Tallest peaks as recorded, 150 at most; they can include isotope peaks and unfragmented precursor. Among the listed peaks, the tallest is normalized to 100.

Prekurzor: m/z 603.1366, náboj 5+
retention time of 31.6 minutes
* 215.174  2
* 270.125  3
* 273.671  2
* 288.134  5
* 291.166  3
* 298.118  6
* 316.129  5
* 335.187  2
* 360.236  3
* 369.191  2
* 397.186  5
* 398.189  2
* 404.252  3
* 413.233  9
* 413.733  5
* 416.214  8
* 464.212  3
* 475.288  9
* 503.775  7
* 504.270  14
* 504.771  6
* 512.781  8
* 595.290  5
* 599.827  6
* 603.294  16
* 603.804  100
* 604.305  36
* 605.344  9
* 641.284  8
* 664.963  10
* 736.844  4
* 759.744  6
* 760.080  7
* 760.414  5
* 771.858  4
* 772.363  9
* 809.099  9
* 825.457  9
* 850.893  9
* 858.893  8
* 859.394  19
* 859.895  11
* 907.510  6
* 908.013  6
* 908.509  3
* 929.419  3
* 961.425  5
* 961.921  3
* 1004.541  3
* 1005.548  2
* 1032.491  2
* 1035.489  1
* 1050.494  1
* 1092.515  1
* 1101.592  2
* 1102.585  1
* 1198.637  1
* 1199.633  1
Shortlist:
1) AKPTTVRRPSAAAKPSGHPPPGDFIALGSK (tentative)
Annotation:
291.17,y(3)
404.25,y(4)
464.21,int PPPGD
475.29,y(5)
599.83,y(12)²⁺
605.34,b(18)³⁺
759.74,b(23)³⁺
760.08,b(23)³⁺+i
760.41,b(23)³⁺+2i
907.51,b(18)²⁺
908.01,b(18)²⁺+i
908.51,b(18)²⁺+2i
1004.54,y(10)
1005.55,y(10)+i
1101.59,y(11)
1198.64,y(12)
1199.63,y(12)+i

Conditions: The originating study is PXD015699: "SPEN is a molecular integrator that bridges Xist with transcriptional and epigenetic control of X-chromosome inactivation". Species sampled: Mus musculus. Experimental condition: material: nuclear extract; extract: GFP-trap immunoprecipitate. Enzyme: trypsin. Acquisition: HCD on Q Exactive HF-X.